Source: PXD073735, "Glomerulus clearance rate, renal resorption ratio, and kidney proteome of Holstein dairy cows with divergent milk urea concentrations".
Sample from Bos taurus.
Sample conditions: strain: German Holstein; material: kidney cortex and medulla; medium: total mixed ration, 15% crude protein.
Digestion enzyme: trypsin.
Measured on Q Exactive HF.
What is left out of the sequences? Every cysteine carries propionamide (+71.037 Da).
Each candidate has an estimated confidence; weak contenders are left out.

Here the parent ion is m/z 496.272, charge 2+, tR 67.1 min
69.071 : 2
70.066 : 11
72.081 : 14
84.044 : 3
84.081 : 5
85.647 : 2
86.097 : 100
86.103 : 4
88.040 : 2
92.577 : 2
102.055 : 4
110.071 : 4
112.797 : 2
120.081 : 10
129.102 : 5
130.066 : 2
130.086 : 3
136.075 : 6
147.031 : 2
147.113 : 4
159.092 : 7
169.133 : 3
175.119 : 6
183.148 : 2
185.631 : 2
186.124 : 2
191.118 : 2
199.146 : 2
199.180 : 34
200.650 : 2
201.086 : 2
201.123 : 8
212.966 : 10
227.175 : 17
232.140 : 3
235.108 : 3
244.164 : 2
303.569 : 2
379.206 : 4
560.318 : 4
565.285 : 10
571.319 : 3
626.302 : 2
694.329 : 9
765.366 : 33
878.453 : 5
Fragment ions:
y1 +R: 175.119
y2 +G: 232.140
y3 +F: 379.206
y4 +W: 565.285
y5 +E: 694.329
y6 +A: 765.366
y7 +L: 878.453
b2 +IL: 227.175
a2: 199.180
internal AE: 201.086
Imm-E-H2O: 84.044
Imm-L/I: 86.097
Imm-E: 102.055
Imm-F: 120.081
Imm-W: 159.092
Sequence: ILAEWFGR (0.99)
PTMs: none | Formula: C48H70N12O11 | Monoisotopic mass: 990.5287 Da | Intensity explained: 67% | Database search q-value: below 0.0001 | Protein match: DIS3-like exonuclease 2 (DIS3L2, E1B7R0) | Residues: 476-483 | Protein's organism: Bos taurus | Observed mass: 990.529 Da | Residues the ladder does not order: none